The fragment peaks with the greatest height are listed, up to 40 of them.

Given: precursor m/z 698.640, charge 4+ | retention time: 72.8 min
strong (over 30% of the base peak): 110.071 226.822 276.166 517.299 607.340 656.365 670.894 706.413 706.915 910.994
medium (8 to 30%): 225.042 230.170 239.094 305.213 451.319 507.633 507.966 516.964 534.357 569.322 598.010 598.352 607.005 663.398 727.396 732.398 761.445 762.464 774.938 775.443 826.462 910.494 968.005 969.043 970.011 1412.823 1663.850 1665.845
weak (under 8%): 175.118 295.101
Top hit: [TMTpro]-LRPGAELLEGAHVGNFVEM[Oxidation]K[TMTpro] (prob. 0.90)
Elemental formula: C112[13C]14H205N29[15N]4O35S | Monoisotopic mass: 2790.5348 Da
Assignments: y1 (451.319), y2 (598.352), y3 (727.396), y4 (826.462), b10 2+ (670.894), b11 2+ (706.413), b12 2+ (774.938), b12 3+ (516.964), b15 3+ (607.005), y2-CH4SO (534.357), y3-CH4SO (663.398), y4-CH4SO (762.464), imm. H (110.071), intact tag (305.213), b12 3+ isotope (517.299), b15 3+ isotope (607.340), b11 2+ isotope (706.915)

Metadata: Proteolysis was carried out with trypsin. Instrument | Orbitrap Fusion Lumos.